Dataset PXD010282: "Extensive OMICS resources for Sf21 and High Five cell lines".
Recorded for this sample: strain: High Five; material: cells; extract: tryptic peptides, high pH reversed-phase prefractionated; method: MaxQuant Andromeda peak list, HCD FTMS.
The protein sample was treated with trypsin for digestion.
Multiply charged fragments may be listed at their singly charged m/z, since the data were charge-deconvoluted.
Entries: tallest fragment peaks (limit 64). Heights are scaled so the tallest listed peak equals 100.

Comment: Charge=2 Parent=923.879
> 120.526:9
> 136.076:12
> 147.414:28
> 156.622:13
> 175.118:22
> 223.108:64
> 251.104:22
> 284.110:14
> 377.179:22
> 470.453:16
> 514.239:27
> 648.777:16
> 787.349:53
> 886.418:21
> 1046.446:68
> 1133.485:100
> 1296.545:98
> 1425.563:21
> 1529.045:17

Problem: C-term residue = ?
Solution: R (arginine).

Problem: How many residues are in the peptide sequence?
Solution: The peptide is 15 residues long.

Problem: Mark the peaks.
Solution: 136.076: imm. Y | 175.118: y1 | 223.108: a2 | 251.104: b2 | 377.179: y3 | 514.239: y4 | 648.777: y10^2+ | 787.349: y6 | 886.418: y7 | 1046.446: y8 | 1133.485: y9 | 1296.545: y10 | 1425.563: y11

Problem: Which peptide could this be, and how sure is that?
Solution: SYGNEYSC[Carbamidomethyl]VC[Carbamidomethyl]LHSDR
Probability correct: 0.99